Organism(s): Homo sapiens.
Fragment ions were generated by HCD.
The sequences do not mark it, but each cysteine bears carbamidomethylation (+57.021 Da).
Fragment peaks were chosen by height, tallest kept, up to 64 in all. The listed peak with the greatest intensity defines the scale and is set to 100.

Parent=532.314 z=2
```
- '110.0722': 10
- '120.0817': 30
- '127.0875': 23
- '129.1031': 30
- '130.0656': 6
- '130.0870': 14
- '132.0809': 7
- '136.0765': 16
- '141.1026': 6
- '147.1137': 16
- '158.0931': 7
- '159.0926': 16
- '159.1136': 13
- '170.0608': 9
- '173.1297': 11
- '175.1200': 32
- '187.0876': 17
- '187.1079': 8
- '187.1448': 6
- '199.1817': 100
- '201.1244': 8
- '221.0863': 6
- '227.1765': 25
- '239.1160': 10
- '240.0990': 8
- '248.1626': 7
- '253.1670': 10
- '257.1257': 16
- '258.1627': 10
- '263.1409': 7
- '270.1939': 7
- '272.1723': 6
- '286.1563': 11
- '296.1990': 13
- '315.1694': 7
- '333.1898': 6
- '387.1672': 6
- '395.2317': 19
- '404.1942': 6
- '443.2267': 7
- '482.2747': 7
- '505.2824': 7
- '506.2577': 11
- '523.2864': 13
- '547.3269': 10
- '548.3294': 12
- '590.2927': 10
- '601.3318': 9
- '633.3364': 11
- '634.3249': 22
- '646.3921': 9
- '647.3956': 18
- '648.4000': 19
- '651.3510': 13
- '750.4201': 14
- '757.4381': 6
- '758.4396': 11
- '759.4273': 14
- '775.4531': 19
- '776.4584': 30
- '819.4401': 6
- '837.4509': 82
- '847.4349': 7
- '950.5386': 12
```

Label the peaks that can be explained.
147.1137 y1 +K; 248.1626 y2 +T; 395.2317 y3 +F; 523.2864 y4 +Q; 651.3510 y5 +Q; 750.4201 y6 +V; 837.4509 y7 +S; 950.5386 y8 +L; 227.1765 b2 +IL; 129.1031 y1-H2O; 130.0870 y1-NH3; 505.2824 y4-H2O; 633.3364 y5-H2O; 634.3249 y5-NH3; 819.4401 y7-H2O; 296.1990 b3-H2O; 199.1817 a2; 159.1136 int(SV-CO); 173.1297 int(LS-CO); 187.1079 int(SV); 201.1244 int(LS); 257.1257 int(QQ); 315.1694 int(SVQ); 404.1942 int(QQF); 443.2267 int(SVQQ); 120.0817 immonium F

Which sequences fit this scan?
ILSVQQFTK, 0.99

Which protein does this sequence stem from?
Multifunctional protein CAD (CAD, P27708), residues 1926 to 1934.

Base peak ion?
The peak at m/z 199.1817 is assigned to a2, which represents the first 2 residues (IL), charge 1+, minus CO.

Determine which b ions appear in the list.
b2.